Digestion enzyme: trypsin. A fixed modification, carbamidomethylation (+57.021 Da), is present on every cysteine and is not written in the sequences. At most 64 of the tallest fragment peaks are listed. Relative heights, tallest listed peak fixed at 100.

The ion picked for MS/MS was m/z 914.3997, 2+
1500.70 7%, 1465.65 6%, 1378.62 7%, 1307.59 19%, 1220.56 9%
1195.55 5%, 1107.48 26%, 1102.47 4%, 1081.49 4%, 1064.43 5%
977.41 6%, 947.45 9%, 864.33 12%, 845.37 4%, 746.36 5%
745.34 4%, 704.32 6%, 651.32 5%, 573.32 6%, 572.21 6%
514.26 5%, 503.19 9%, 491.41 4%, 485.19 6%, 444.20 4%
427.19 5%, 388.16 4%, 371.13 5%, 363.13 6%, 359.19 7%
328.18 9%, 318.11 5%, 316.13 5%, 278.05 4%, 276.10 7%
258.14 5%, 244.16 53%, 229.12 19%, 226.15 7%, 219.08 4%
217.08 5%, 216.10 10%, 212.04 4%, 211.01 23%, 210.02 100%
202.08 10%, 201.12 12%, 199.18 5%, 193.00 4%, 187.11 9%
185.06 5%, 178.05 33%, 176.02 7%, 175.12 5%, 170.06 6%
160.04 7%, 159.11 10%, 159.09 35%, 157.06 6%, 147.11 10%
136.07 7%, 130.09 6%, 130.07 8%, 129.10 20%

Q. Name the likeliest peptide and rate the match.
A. SGMSSASLCMENTLDPK (confidence 99%)

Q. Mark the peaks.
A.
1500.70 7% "none", 1465.65 6% "y13", 1378.62 7% "y12", 1307.59 19% "y11", 1220.56 9% "y10"
1195.55 5% "none", 1107.48 26% "y9", 1102.47 4% "none", 1081.49 4% "none", 1064.43 5% "none"
977.41 6% "none", 947.45 9% "y8", 864.33 12% "none", 845.37 4% "none", 746.36 5% "none"
745.34 4% "none", 704.32 6% "none", 651.32 5% "none", 573.32 6% "y5", 572.21 6% "none"
514.26 5% "none", 503.19 9% "b6-H2O", 491.41 4% "none", 485.19 6% "none", 444.20 4% "none"
427.19 5% "none", 388.16 4% "none", 371.13 5% "none", 363.13 6% "b4", 359.19 7% "y3"
328.18 9% "none", 318.11 5% "none", 316.13 5% "none", 278.05 4% "none", 276.10 7% "b3"
258.14 5% "none", 244.16 53% "y2", 229.12 19% "none", 226.15 7% "y2-H2O", 219.08 4% "none"
217.08 5% "none", 216.10 10% "none", 212.04 4% "none", 211.01 23% "none", 210.02 100% "none"
202.08 10% "none", 201.12 12% "none", 199.18 5% "none", 193.00 4% "none", 187.11 9% "none"
185.06 5% "none", 178.05 33% "none", 176.02 7% "none", 175.12 5% "none", 170.06 6% "none"
160.04 7% "none", 159.11 10% "none", 159.09 35% "none", 157.06 6% "none", 147.11 10% "y1"
136.07 7% "none", 130.09 6% "y1-NH3", 130.07 8% "none", 129.10 20% "y1-H2O"

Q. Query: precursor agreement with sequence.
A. Calculation gives m/z 914.3997, hence an error of 0.0 ppm.